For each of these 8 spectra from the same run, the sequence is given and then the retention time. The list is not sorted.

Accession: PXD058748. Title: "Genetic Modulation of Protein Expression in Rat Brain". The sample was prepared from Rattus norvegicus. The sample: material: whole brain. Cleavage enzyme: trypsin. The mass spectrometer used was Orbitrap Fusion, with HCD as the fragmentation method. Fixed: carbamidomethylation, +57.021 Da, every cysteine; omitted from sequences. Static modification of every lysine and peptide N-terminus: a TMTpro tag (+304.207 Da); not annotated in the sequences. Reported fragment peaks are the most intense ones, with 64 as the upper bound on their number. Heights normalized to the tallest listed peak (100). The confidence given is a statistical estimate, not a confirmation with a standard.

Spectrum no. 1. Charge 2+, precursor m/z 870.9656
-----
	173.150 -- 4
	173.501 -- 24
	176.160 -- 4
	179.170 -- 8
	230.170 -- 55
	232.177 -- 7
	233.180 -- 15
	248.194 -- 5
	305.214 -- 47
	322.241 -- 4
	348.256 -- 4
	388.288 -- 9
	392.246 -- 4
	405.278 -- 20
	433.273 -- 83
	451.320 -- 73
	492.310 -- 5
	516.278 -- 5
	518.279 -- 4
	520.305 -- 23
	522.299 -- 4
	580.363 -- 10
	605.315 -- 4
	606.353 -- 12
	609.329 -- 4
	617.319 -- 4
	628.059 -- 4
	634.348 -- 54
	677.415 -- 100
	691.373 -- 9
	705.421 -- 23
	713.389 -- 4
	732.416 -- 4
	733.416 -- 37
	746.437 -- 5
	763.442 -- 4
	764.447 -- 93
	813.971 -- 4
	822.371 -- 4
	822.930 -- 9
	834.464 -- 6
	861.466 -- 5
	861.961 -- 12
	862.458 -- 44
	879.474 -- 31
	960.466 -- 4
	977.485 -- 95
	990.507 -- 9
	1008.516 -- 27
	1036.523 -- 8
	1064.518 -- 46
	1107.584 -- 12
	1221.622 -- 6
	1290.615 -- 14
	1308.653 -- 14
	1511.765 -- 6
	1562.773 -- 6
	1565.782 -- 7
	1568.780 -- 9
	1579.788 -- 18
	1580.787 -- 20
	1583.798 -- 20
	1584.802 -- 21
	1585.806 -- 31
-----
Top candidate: QSNVEDSPEK
Confidence in the match: secure
Matched peaks: 305.214 intact tag | 405.278 a_1 | 433.273 b_1 | 451.320 y_1 | 492.310 a_2 | 520.305 b_2 | 580.363 y_2 | 606.353 a_3 | 617.319 b_3-NH3 | 634.348 b_3 | 677.415 y_3 | 705.421 a_4 | 733.416 b_4 | 746.437 y_4-H2O | 764.447 y_4 | 834.464 a_5 | 861.466 y_5-H2O | 861.961 precursor-H2O++ | 862.458 b_5 | 879.474 y_5 | 960.466 b_6-NH3 | 977.485 b_6 | 990.507 y_6-H2O | 1008.516 y_6 | 1036.523 a_7 | 1064.518 b_7 | 1107.584 y_7 | 1221.622 y_8 | 1290.615 b_9 | 1308.653 y_9
RT: 22.0 min

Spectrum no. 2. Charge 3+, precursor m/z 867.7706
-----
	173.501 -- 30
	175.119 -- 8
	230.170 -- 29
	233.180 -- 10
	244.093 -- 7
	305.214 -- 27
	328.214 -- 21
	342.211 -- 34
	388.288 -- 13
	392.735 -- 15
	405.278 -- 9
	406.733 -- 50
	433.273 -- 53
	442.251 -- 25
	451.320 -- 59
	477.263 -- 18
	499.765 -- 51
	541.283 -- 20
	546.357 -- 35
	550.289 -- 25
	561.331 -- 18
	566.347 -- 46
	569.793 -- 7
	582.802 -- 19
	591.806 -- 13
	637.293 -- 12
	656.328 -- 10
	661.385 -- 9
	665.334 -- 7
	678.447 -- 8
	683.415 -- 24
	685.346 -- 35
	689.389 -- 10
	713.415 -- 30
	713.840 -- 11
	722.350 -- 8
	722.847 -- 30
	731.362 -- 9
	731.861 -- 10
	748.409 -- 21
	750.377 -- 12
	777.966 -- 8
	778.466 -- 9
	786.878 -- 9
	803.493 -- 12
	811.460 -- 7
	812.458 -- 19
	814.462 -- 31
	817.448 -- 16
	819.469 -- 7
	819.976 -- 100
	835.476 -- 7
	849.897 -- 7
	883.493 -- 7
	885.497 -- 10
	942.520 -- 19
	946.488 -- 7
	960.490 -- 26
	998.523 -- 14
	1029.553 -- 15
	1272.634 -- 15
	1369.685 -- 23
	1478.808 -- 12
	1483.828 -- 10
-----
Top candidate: QQQQEQSAPPSQPDGQLQFR
Confidence in the match: secure
Matched peaks: 175.119 y_1 | 305.214 intact tag | 405.278 a_1 | 433.273 b_1 | 561.331 b_2 | 685.346 y_12++ | 689.389 b_3 | 748.409 y_6 | 817.448 b_4 | 946.488 b_5 | 960.490 y_8 | 1272.634 y_11 | 1369.685 y_12
RT: 36.4 min

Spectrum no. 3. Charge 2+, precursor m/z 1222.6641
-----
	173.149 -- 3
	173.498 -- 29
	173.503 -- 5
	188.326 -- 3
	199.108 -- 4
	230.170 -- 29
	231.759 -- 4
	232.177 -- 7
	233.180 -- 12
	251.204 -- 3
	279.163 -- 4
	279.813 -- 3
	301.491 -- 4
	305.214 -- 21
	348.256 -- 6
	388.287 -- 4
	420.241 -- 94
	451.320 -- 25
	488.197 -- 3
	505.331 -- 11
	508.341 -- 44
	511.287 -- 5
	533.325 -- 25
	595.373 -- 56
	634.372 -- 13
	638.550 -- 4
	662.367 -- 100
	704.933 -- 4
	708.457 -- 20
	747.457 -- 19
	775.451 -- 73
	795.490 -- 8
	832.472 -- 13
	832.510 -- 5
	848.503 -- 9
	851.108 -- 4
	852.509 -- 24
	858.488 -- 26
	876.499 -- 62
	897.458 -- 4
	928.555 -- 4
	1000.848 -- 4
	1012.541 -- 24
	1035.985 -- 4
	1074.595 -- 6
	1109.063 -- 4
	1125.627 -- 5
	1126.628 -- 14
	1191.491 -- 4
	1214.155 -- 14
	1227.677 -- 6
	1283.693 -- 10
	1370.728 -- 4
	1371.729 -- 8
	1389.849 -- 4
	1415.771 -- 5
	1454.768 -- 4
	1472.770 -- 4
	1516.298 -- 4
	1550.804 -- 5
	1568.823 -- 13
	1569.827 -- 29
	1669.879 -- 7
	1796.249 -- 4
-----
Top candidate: DLELTPTSGTLCGSLSGK
Confidence in the match: secure
Matched peaks: 199.108 internal TP | 305.214 intact tag | 420.241 b_1 | 451.320 y_1 | 505.331 a_2 | 508.341 y_2 | 533.325 b_2 | 595.373 y_3 | 634.372 a_3 | 662.367 b_3 | 708.457 y_4 | 747.457 a_4 | 775.451 b_4 | 795.490 y_5 | 848.503 a_5 | 852.509 y_6 | 858.488 b_5-H2O | 876.499 b_5 | 1012.541 y_7 | 1074.595 b_7 | 1125.627 y_8 | 1214.155 precursor-NH3++ | 1283.693 y_10 | 1370.728 y_11 | 1550.804 y_13-H2O | 1568.823 y_13 | 1669.879 y_14
RT: 81.7 min

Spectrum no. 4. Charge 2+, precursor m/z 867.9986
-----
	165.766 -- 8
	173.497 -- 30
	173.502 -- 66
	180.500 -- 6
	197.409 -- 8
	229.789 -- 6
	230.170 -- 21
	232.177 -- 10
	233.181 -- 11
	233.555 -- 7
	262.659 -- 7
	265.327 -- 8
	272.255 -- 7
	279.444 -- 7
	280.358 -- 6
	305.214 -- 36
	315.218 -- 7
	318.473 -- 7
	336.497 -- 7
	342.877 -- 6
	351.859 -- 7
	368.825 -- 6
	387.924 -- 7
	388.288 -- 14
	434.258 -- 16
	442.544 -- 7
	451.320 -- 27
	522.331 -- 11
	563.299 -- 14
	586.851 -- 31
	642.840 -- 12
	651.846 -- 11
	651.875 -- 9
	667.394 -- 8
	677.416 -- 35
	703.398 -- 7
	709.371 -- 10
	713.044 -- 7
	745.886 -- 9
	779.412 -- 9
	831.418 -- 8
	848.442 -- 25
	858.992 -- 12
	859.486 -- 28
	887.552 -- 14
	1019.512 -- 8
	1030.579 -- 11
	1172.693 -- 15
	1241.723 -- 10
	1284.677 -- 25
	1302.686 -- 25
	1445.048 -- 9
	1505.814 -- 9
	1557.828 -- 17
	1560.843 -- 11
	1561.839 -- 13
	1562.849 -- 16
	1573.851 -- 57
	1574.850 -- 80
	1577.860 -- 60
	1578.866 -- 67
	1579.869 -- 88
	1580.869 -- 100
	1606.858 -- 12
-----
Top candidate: EEERPLPEK
Confidence in the match: secure
Matched peaks: 305.214 intact tag | 434.258 b_1 | 451.320 y_1 | 522.331 y_6++ | 563.299 b_2 | 586.851 y_7++ | 642.840 b_8++ | 677.416 y_3 | 831.418 b_4-NH3 | 848.442 b_4 | 858.992 precursor-H2O++ | 859.486 precursor-NH3++ | 887.552 y_5 | 1172.693 y_7 | 1284.677 b_8
RT: 28.1 min

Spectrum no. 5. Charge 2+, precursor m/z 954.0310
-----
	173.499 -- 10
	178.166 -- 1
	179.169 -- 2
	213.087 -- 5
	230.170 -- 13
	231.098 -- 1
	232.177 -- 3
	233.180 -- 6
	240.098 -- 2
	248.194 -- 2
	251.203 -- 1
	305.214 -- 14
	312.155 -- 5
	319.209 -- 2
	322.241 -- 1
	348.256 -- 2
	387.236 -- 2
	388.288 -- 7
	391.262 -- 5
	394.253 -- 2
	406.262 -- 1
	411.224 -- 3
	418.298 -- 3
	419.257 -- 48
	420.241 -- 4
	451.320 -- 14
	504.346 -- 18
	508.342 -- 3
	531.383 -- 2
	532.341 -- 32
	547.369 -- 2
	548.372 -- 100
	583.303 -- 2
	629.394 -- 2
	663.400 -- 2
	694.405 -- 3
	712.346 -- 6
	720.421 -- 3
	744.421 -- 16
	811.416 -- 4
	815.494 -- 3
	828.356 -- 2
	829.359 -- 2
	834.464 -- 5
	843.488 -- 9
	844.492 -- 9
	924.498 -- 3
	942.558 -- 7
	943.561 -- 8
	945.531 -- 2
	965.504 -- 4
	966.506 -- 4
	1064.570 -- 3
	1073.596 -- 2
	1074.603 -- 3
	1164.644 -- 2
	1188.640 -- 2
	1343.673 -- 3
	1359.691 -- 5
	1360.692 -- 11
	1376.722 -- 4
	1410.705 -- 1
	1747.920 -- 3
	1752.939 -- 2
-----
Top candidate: NLPDVVMNGDPK
Confidence in the match: secure
Matched peaks: 213.087 internal PD | 305.214 intact tag | 312.155 internal PDV | 391.262 a_1 | 411.224 internal PDVV | 419.257 b_1 | 451.320 y_1 | 504.346 a_2 | 532.341 b_2 | 548.372 y_2 | 629.394 b_3 | 663.400 y_3 | 720.421 y_4 | 744.421 b_4 | 815.494 a_5 | 834.464 y_5 | 843.488 b_5 | 844.492 b_5 iso1 | 942.558 b_6 | 943.561 b_6 iso1 | 965.504 y_6 | 966.506 y_6 iso1 | 1064.570 y_7 | 1073.596 b_7 | 1359.691 b_10
RT: 69.4 min

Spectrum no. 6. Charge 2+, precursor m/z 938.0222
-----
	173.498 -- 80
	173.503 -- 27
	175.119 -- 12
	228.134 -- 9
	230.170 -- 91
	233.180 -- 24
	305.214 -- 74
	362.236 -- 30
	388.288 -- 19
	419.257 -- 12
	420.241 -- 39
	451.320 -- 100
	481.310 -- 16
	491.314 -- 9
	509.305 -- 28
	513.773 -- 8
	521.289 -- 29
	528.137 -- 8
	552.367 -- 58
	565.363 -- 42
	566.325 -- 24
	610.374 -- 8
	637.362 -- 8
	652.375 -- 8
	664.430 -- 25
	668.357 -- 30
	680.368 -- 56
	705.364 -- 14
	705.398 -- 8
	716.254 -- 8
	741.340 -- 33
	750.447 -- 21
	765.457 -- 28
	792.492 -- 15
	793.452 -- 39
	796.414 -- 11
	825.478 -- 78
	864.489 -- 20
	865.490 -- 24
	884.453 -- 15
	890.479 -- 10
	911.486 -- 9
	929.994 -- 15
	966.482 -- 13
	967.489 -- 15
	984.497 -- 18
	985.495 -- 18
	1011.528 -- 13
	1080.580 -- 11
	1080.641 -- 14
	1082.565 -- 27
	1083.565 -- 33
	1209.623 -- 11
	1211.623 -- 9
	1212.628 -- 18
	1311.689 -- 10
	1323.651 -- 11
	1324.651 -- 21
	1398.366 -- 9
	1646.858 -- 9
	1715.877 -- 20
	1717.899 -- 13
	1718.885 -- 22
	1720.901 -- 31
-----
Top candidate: DTFQSTVQVNK
Confidence in the match: secure
Matched peaks: 305.214 intact tag | 420.241 b_1 | 451.320 y_1 | 521.289 b_2 | 565.363 y_2 | 664.430 y_3 | 668.357 b_3 | 792.492 y_4 | 796.414 b_4 | 966.482 b_6-H2O | 967.489 b_6-H2O iso1 | 984.497 b_6 | 985.495 b_6 iso1 | 1083.565 b_7 | 1211.623 b_8
Probable co-eluting peptide: GFGNIATNEDTK, 2+, precursor 938.01. Ions: 509.305 b_2 | 552.367 y_2 | 566.325 b_3 | 680.368 b_4 | 793.452 b_5 | 864.489 b_6 | 1011.528 y_6 | 1082.565 y_7 | 1323.651 b_10
RT: 49.1 min

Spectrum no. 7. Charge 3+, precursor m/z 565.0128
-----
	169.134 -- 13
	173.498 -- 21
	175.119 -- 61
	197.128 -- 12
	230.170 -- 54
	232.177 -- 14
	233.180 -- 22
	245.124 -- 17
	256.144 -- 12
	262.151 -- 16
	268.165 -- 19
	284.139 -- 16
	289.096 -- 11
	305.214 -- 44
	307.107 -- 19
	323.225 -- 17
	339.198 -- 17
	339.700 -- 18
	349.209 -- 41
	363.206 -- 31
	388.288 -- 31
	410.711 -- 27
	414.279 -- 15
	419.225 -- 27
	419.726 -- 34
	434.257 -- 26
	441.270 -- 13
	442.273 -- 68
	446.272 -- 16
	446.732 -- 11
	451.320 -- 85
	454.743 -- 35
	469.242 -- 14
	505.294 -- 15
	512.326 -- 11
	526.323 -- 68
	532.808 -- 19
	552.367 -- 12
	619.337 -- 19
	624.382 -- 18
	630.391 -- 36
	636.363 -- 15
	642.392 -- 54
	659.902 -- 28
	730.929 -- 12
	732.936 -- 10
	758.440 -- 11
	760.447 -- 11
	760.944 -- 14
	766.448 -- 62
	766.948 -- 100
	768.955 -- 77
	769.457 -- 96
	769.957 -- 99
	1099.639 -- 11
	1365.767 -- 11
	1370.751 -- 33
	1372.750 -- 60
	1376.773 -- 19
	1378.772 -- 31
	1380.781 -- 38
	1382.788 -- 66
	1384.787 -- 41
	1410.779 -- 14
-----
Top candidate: EGAGKPVAISR
Confidence in the match: secure
Matched peaks: 175.119 y_1 | 245.124 y_2-NH3 | 262.151 y_2 | 305.214 intact tag | 434.257 b_1 | 446.272 y_4 | 526.323 b_5++ | 619.337 b_4 | 624.382 b_7++ | 630.391 y_10++ | 642.392 y_6 | 659.902 b_8++
RT: 28.6 min

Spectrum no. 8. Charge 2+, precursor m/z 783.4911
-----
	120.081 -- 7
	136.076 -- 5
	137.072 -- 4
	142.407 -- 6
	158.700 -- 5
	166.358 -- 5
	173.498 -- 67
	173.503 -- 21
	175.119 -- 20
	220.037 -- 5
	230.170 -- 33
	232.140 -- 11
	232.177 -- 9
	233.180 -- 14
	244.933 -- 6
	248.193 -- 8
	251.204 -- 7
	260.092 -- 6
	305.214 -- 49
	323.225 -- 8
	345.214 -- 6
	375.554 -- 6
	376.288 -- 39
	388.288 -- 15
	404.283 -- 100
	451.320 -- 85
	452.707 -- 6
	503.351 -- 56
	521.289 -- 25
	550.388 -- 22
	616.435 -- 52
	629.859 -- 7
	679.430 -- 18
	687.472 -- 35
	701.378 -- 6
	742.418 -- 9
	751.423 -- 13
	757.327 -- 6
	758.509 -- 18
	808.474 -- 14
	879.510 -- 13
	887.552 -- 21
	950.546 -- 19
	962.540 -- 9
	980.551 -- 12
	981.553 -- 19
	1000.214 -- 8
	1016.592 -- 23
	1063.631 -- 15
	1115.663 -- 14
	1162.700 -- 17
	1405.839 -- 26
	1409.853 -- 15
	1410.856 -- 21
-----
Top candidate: VVLAAEEVK
Confidence in the match: secure
Matched peaks: 305.214 intact tag | 376.288 a_1 | 404.283 b_1 | 451.320 y_1 | 503.351 b_2 | 550.388 y_2 | 616.435 b_3 | 679.430 y_3 | 687.472 b_4 | 758.509 b_5 | 808.474 y_4 | 879.510 y_5 | 887.552 b_6 | 950.546 y_6 | 1016.592 b_7 | 1063.631 y_7 | 1115.663 b_8 | 1162.700 y_8
RT: 69.4 min